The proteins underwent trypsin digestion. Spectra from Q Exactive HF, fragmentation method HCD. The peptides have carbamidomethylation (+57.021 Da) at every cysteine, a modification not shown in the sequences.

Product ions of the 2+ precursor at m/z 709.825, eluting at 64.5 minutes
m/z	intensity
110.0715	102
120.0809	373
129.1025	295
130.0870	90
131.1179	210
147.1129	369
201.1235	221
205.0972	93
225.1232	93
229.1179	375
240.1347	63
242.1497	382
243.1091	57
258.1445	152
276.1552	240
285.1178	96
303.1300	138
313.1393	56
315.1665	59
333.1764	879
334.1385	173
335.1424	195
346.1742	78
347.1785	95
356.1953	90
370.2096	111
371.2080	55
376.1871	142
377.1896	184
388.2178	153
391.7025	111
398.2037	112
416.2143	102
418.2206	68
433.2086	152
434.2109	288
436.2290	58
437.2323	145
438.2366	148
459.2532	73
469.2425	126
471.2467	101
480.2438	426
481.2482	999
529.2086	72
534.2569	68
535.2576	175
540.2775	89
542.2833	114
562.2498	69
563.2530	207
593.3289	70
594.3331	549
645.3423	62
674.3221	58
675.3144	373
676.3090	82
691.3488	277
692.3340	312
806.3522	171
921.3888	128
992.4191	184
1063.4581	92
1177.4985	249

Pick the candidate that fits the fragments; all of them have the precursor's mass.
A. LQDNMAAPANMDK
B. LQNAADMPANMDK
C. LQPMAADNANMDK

The answer is LQNAADMPANMDK, option B.

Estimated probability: 0.99
Peaks accounted for:
  147.1129 y1
  675.3144 y6
  806.3522 y7
  921.3888 y8
  992.4191 y9
  1063.4581 y10
  1177.4985 y11
  242.1497 b2
  356.1953 b3
  129.1025 y1-18
  130.0870 y1-17
  225.1232 b2-17
  529.2086 internal-PANMD